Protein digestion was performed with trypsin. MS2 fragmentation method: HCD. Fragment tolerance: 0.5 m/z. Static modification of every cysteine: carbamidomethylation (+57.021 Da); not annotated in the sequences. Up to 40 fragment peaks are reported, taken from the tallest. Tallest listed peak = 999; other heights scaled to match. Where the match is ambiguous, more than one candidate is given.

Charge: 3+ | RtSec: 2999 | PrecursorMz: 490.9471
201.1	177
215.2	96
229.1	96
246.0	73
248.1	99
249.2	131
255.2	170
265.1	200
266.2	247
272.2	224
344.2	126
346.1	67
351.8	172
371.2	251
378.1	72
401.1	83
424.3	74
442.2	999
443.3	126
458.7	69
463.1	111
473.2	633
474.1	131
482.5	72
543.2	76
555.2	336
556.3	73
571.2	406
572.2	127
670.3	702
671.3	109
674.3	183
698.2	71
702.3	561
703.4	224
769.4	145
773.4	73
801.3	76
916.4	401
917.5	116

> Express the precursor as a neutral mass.
1469.819 Da; that is (m/z − 1.00728) times 3.

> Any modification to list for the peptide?
No, there is none to report.

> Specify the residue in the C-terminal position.
Arginine, i.e. R.

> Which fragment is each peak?
y2 (272.2), b6++ (351.8), y3 (371.2), b7++ (401.1), y4 (442.2), y4 M+1 (443.3), b8++ (458.7), a5 (543.2), y5 (555.2), y5 M+1 (556.3), b5 (571.2), b5 M+1 (572.2), y6 (670.3), y6 M+1 (671.3), b6 (702.3), b6 M+1 (703.4), y7 (769.4), a7 (773.4), b7 (801.3), b8 (916.4), b8 M+1 (917.5)

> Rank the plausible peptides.
GRPLFMVDIAVPR [near certain]

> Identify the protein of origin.
Glutamyl-tRNA reductase (hemA, P16618), residues 271 to 283.

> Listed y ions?
y2, y3, y4, y5, y6 and y7.

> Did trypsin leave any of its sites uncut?
None present.

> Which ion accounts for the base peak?
The peak at m/z 442.2 belongs to y4, i.e. the last 4 residues (AVPR), charge 1+.